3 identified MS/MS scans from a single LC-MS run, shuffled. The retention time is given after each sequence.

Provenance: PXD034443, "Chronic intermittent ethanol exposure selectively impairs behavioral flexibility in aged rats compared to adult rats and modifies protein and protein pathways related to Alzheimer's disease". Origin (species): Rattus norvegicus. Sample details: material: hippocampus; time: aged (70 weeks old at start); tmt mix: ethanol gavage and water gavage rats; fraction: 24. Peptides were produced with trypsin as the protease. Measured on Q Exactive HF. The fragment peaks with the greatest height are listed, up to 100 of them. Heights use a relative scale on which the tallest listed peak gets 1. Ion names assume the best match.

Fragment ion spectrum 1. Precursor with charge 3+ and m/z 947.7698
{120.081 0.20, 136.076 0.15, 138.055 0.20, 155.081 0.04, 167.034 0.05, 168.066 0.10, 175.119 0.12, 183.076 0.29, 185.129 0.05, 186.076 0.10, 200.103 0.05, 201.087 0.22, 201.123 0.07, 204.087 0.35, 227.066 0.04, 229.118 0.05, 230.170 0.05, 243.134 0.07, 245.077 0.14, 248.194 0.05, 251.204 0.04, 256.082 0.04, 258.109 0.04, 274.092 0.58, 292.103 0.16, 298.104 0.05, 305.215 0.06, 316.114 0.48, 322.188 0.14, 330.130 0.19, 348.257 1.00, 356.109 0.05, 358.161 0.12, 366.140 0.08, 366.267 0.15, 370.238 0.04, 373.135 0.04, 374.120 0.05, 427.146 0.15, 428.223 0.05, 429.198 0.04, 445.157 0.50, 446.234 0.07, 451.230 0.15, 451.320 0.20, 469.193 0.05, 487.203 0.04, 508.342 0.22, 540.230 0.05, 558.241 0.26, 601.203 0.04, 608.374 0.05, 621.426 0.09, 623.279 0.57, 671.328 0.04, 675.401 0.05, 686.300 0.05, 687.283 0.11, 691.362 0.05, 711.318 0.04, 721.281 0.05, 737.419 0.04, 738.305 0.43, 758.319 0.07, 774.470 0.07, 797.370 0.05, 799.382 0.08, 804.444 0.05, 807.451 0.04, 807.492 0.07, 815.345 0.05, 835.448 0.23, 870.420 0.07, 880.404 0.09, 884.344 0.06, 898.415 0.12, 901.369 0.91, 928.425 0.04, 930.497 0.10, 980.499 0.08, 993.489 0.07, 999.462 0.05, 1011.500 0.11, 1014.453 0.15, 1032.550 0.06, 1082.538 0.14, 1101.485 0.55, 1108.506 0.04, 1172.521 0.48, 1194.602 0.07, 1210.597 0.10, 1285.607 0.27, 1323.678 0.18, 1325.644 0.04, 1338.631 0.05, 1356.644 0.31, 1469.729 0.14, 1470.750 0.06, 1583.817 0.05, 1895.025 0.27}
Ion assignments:
175.119	y1+ +R
322.188	y2+ +F
451.230	y3+ +E
623.279	y5+ +GD
738.305	y6+ +D
901.369	y7+ +Y
1014.453	y8+ +I
1101.485	y9+ +S
1172.521	y10+ +A
1285.607	y11+ +L
1356.644	y12+ +A
1469.729	y13+ +L
201.087	b2+ +(ac)-SA
330.130	b3+ +E
445.157	b4+ +D
558.241	b5+ +L
687.283	b6+ +E
758.319	b7+ +A
721.281	y6-NH3+
884.344	y7-NH3+
1338.631	y12-H2O+
183.076	b2-H2O+
427.146	b4-H2O+
540.230	b5-H2O+
185.129	internal LA
200.103	internal AQ
201.123	internal SI
227.066	internal ED-H2O
229.118	internal DL
243.134	internal LE
245.077	internal ED
258.109	internal QE
298.104	internal AED-H2O
316.114	internal AED
356.109	internal EDE-H2O
358.161	internal EDL
373.135	internal QED
374.120	internal EDE
429.198	internal AEDL
487.203	internal EDLE
120.081	imm(F)
136.076	imm(Y)
Peptide candidates:
- (ac)-SAEDLEAQEDELLALASIYDGDEFR, probability 99%
RT: 107.3 min

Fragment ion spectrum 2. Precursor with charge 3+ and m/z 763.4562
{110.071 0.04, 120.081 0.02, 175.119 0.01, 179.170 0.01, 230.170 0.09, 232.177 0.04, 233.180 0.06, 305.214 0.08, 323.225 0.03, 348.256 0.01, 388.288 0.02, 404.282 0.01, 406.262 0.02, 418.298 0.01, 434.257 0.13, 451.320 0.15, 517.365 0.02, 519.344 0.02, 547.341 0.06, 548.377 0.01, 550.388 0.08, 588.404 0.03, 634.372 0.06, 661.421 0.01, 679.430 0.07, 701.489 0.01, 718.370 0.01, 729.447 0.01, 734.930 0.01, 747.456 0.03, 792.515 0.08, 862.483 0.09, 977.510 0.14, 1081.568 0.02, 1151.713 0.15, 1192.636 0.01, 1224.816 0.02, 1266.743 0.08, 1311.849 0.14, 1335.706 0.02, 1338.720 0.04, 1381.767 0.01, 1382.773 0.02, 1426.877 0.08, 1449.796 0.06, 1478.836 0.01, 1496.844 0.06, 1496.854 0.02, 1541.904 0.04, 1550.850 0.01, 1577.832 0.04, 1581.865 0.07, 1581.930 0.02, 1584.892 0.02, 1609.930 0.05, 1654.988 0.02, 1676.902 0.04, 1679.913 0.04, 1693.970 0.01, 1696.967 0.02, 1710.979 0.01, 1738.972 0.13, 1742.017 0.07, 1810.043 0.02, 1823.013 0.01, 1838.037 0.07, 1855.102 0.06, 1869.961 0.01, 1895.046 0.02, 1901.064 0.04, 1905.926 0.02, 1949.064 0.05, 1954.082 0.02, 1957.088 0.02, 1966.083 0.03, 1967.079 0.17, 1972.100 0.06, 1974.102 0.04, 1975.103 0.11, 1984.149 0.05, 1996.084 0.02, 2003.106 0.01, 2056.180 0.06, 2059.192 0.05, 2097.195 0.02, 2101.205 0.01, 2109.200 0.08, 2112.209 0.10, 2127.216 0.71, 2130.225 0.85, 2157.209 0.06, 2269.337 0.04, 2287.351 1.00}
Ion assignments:
451.320	y1+ +K(tmtpro)
550.388	y2+ +V
679.430	y3+ +E
792.515	y4+ +L
1224.816	y5+ +K(tmtpro)
1311.849	y6+ +S
1426.877	y7+ +D
1541.904	y8+ +D
1654.988	y9+ +I
1742.017	y10+ +S
1855.102	y11+ +I
434.257	b1+ +(tmtpro)-E
547.341	b2+ +I
634.372	b3+ +S
747.456	b4+ +I
862.483	b5+ +D
977.510	b6+ +D
1496.844	b8+ +SK(tmtpro)
1609.930	b9+ +L
1738.972	b10+ +E
1838.037	b11+ +V
661.421	y3-H2O+
729.447	b4-H2O+
1478.836	b8-H2O+
406.262	a1+
519.344	a2+
1581.930	a9+
1710.979	a10+
1810.043	a11+
305.214	intact tag
Peptide candidates:
- (tmtpro)-EISIDDSK(tmtpro)LEVK(tmtpro), probability 99%
RT: 66.5 min

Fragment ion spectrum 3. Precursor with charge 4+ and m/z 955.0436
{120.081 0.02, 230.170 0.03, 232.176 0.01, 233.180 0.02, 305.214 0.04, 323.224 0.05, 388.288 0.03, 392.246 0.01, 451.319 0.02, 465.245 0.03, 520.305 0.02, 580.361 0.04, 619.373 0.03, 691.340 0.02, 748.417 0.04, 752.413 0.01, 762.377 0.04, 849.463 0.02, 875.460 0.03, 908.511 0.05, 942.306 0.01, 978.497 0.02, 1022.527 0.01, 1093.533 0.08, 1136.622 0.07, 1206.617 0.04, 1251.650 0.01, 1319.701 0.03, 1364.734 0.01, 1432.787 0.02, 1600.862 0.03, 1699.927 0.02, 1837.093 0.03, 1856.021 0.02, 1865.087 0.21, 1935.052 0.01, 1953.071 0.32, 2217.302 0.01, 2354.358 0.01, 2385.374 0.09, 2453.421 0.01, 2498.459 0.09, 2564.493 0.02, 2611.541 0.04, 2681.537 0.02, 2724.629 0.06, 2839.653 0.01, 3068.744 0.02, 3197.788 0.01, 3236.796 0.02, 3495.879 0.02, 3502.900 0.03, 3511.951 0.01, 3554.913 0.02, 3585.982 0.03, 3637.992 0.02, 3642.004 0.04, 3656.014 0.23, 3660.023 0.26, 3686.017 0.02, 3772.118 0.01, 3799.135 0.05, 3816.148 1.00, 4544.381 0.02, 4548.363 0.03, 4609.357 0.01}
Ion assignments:
451.319	y1+ +K(tmtpro)
580.361	y2+ +E
752.413	y4+ +GD
908.511	y5+ +R
1136.622	y7+ +ID
1251.650	y8+ +D
1364.734	y9+ +I
1600.862	y11+ +HV
1699.927	y12+ +V
1856.021	y14+ +GV
1953.071	y15+ +P
2385.374	y16+ +K(tmtpro)
2498.459	y17+ +L
2611.541	y18+ +I
2724.629	y19+ +L
2839.653	y20+ +D
392.246	b1+ +(tmtpro)-S
520.305	b2+ +Q
619.373	b3+ +V
748.417	b4+ +E
849.463	b5+ +T
978.497	b6+ +E
1093.533	b7+ +D
1206.617	b8+ +L
1319.701	b9+ +I
1432.787	b10+ +L
1865.087	b11+ +K(tmtpro)
2217.302	b15+
2354.358	b16+ +H
2453.421	b17+ +V
2681.537	b19+ +ID
1935.052	y15-H2O+
1837.093	a11+
465.245	internal HVID
305.214	intact tag
Peptide candidates:
- (tmtpro)-SQVETEDLILK(tmtpro)PGVVHVIDIDRGDEK(tmtpro), probability 99%
RT: 74.6 min